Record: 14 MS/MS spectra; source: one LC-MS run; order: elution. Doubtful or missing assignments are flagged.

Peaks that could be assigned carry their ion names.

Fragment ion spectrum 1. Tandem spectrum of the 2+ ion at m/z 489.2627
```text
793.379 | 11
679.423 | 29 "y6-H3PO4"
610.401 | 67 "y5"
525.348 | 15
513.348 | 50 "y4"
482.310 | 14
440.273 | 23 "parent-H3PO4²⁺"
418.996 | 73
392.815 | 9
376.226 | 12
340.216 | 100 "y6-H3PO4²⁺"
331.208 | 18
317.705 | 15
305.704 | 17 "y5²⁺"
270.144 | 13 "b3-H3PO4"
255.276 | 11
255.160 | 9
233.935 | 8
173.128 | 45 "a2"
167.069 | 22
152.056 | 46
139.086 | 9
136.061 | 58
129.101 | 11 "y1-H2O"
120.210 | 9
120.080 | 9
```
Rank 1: TVS(+79.97)PPIRK, 0.90
Monoisotopic mass: 976.5107 Da
Share of listed intensity explained: 51%
Cleavages seen: 2 of 7
Taxon: Homo sapiens

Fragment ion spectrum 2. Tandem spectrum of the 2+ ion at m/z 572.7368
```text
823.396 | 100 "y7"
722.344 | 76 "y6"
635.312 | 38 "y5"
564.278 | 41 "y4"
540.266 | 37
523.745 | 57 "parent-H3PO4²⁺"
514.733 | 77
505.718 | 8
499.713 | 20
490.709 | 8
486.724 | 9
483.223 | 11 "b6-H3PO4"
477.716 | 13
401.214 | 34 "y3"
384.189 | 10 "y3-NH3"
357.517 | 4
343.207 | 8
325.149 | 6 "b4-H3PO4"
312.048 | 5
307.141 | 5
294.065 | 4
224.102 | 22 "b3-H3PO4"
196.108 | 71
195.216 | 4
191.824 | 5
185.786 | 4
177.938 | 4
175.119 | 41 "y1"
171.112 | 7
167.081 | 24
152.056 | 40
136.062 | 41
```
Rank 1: GS(+79.97)PTSAYPER, 0.99
Monoisotopic mass: 1143.4598 Da
Share of listed intensity explained: 52%
Cleavages seen: 6 of 9
Taxon: Homo sapiens

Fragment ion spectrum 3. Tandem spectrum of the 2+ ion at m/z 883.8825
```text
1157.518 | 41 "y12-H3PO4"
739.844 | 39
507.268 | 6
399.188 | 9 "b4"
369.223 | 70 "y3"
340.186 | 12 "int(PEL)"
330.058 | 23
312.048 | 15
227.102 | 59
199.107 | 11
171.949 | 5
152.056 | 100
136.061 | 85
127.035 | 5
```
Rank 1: ATPELGSSENSASS(+79.97)PPR, 0.30; else ATPELGSS(+79.97)ENSASSPPR, 0.10; else ATPELGS(+79.97)SENSASSPPR, 0.10; else ATPELGSSENS(+79.97)ASSPPR, 0.05
Localization is not certain.

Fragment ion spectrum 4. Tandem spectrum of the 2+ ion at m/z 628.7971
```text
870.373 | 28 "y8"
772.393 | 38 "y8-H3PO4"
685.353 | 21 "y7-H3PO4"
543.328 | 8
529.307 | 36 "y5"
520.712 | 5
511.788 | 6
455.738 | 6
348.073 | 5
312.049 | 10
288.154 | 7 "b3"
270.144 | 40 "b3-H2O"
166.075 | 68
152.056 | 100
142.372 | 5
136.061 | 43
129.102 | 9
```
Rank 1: SSLVSSS(+79.97)PASVR, 0.55; else SSLVSS(+79.97)SPASVR, 0.25; else SSLVS(+79.97)SSPASVR, 0.05
Localization is not certain.
Taxon: Homo sapiens

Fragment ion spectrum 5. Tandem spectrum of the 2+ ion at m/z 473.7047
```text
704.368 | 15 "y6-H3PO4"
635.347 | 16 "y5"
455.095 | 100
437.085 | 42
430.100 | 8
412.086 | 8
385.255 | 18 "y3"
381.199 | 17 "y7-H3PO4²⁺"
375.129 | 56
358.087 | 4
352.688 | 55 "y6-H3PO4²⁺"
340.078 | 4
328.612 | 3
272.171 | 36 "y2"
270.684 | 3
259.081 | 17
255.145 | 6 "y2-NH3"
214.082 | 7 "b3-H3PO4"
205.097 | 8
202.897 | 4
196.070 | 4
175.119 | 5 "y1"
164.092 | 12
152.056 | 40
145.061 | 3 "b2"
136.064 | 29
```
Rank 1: SGS(+79.97)YSLPR, 0.99
Monoisotopic mass: 945.3957 Da
Share of listed intensity explained: 34%
Cleavages seen: 5 of 7
Taxon: Homo sapiens

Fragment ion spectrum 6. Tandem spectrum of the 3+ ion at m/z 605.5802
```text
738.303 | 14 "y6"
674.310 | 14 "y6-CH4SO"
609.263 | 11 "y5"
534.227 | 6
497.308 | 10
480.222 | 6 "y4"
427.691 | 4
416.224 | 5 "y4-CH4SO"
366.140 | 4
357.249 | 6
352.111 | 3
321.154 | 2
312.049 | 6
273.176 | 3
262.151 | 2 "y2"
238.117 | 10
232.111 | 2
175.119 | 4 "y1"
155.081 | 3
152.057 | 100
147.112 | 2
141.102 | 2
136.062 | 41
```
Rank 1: ENAS(+79.97)PAPGTTAEEAM(+15.99)SR, 0.70; else ENASPAPGT(+79.97)TAEEAM(+15.99)SR, 0.10; else ENASPAPGTT(+79.97)AEEAM(+15.99)SR, 0.10
Localization is not certain.
Taxon: Homo sapiens

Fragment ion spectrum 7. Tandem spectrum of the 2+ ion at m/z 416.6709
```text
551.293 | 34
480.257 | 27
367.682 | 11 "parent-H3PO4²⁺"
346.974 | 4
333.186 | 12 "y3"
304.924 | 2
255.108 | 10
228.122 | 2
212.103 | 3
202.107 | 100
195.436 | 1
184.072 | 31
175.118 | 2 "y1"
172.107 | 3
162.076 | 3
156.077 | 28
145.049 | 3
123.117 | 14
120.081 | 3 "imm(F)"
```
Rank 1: GFS(+79.97)QSAR, 0.85
Monoisotopic mass: 831.3276 Da
Share of listed intensity explained: 10%
Cleavages seen: 2 of 6
Taxon: Homo sapiens

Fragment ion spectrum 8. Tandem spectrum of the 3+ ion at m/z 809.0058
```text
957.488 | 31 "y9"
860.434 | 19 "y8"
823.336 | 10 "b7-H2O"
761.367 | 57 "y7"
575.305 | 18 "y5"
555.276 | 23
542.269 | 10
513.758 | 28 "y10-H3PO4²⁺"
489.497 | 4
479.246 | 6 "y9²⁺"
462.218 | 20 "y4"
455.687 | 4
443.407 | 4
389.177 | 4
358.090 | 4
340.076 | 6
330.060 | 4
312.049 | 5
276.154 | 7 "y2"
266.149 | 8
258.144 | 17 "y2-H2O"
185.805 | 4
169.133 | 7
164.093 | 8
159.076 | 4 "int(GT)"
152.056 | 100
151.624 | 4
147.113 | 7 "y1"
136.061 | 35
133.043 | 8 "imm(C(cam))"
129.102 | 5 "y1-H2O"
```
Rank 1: EMEHNTVC(+57.02)AAGTS(+79.97)PVGEIGEEK, 0.85
Monoisotopic mass: 2423.9975 Da
Share of listed intensity explained: 50%
Cleavages seen: 7 of 21
Taxon: Homo sapiens

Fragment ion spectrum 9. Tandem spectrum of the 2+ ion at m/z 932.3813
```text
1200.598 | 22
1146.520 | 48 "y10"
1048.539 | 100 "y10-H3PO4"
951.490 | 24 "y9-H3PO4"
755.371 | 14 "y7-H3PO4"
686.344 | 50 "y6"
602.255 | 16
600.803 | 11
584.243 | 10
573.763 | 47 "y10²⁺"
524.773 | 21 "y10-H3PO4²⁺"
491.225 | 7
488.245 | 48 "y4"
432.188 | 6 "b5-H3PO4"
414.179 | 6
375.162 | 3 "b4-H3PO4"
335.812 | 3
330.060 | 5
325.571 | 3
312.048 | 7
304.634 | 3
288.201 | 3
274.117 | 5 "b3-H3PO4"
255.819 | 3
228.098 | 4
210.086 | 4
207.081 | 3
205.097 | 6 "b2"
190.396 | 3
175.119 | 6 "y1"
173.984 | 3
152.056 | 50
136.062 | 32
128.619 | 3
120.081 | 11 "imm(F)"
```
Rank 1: FGS(+79.97)TGSTPPVS(+79.97)PTPSER, 0.60; else FGST(+79.97)GSTPPVS(+79.97)PTPSER, 0.25; else FGSTGS(+79.97)TPPVS(+79.97)PTPSER, 0.10
Localization is not certain.
Taxon: Homo sapiens

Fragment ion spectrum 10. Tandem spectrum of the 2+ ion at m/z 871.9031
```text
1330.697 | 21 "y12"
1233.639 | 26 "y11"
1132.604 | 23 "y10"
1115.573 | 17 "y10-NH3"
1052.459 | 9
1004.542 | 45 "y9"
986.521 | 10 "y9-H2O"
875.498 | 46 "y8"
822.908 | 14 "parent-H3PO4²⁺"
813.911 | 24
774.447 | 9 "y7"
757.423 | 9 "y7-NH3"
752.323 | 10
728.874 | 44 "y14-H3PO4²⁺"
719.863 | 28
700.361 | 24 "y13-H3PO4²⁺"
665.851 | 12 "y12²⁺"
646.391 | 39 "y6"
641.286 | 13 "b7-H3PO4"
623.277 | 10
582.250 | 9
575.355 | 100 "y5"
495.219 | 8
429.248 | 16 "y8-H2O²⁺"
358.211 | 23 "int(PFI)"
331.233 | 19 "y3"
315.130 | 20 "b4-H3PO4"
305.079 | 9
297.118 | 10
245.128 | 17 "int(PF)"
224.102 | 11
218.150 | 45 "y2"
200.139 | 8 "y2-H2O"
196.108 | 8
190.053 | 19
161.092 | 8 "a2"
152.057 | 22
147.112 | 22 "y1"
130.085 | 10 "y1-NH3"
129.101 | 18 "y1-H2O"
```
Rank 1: STGS(+79.97)PTQETQAPFIAK, 0.99
Monoisotopic mass: 1741.7924 Da
Share of listed intensity explained: 79%
Cleavages seen: 11 of 15
Taxon: Homo sapiens

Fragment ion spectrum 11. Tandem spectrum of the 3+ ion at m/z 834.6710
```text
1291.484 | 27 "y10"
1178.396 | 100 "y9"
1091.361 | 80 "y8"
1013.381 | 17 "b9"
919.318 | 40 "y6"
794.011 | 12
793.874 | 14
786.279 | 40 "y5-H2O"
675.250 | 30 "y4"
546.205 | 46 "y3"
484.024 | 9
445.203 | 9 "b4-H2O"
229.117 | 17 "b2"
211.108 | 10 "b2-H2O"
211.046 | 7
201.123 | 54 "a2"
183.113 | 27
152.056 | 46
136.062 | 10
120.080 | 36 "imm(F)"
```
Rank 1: EVFSSC(+57.02)SSEVVLSGDDEEY(+79.97)QR, 0.90
Monoisotopic mass: 2500.9941 Da
Share of listed intensity explained: 80%
Cleavages seen: 8 of 20
Taxon: Homo sapiens

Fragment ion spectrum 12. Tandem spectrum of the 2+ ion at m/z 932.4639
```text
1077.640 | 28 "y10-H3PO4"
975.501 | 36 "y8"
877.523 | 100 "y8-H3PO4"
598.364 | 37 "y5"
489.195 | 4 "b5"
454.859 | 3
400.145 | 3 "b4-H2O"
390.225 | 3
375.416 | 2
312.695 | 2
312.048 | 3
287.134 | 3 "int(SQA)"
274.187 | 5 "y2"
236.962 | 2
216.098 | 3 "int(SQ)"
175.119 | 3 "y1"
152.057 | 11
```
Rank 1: SDSQASLTVPLS(+79.97)PQVVR, 0.90
Monoisotopic mass: 1862.9139 Da
Share of listed intensity explained: 89%
Cleavages seen: 5 of 16
Taxon: Homo sapiens

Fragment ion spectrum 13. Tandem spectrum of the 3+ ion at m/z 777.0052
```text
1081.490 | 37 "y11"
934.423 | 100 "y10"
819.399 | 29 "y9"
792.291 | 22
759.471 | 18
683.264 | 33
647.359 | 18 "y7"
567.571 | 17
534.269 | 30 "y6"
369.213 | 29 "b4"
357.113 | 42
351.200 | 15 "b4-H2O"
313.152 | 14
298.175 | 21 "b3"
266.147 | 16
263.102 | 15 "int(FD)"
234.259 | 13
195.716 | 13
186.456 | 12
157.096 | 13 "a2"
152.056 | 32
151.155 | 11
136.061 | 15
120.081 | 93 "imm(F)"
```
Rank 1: SPLAPSEGAGS(+79.97)DVFDGDLGMGAAK, 0.50; else SPLAPS(+79.97)EGAGSDVFDGDLGMGAAK, 0.35; else S(+79.97)PLAPSEGAGSDVFDGDLGMGAAK, 0.05
Localization is not certain.
Taxon: Homo sapiens

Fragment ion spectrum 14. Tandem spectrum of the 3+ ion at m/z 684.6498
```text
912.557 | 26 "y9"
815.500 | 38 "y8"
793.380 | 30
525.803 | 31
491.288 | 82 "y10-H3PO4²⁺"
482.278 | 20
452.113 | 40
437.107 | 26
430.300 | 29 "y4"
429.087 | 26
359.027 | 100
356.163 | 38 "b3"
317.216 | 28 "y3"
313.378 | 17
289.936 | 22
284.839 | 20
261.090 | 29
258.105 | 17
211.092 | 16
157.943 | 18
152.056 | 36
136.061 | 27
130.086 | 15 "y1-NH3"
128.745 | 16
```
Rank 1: (-17.03)-QLMEQDASSS(+79.97)PSAQVIGLK, 0.75; else (-17.03)-QLMEQDAS(+79.97)SSPSAQVIGLK, 0.05; else (-17.03)-QLMEQDASS(+79.97)SPSAQVIGLK, 0.05
Localization is not certain.
Taxon: Homo sapiens

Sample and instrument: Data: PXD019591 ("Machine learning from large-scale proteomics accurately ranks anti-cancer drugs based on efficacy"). Sample source (organism): Homo sapiens. Enzyme used for proteolysis: trypsin. What were the spectra measured on? Q Exactive Plus.